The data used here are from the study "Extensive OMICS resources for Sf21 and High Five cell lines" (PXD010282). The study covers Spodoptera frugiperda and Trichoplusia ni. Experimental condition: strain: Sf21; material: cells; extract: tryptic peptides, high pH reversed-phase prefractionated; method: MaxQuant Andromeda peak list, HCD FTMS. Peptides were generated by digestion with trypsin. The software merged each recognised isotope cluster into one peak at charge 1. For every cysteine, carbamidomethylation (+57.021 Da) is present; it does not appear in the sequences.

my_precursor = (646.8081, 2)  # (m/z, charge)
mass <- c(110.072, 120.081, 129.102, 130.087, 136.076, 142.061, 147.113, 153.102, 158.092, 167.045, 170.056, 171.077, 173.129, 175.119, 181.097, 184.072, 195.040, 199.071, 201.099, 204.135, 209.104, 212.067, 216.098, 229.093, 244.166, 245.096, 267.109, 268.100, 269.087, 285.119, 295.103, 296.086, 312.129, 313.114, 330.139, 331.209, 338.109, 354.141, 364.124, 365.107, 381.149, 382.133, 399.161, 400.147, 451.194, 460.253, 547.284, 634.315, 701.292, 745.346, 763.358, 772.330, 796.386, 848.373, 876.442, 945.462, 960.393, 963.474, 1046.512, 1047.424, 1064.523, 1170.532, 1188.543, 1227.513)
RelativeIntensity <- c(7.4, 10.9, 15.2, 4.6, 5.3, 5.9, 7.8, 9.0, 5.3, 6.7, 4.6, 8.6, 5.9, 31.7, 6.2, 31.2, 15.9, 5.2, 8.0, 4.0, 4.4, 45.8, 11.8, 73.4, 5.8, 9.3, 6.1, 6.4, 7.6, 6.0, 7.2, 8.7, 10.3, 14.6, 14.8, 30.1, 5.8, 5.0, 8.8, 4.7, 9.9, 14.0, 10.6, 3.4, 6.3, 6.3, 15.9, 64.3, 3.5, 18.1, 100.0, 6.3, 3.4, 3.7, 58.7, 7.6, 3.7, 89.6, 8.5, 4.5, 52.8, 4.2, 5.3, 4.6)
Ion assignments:
763.358  y7
963.474  y9
229.093  b2
634.315  y6
876.442  y8
1064.523  y10
212.067  b2-NH3
175.119  y1
331.209  y3
745.346  y7-H2O
547.284  y5
330.139  b3
313.114  b3-NH3
216.098  int. NT
399.161  b4-H2O
312.129  b3-H2O
1046.512  y10-H2O
201.099  a2
945.462  y9-H2O
460.253  y4
158.092  y1-NH3
400.147  b4-NH3
Top candidate: NNTSIESSEGVR
Match probability: 99%
Modified residues: none
Elemental formula: C50H85N17O23
Mass error: +0.9 ppm
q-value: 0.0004
Residues whose order the peaks leave open: G10-V11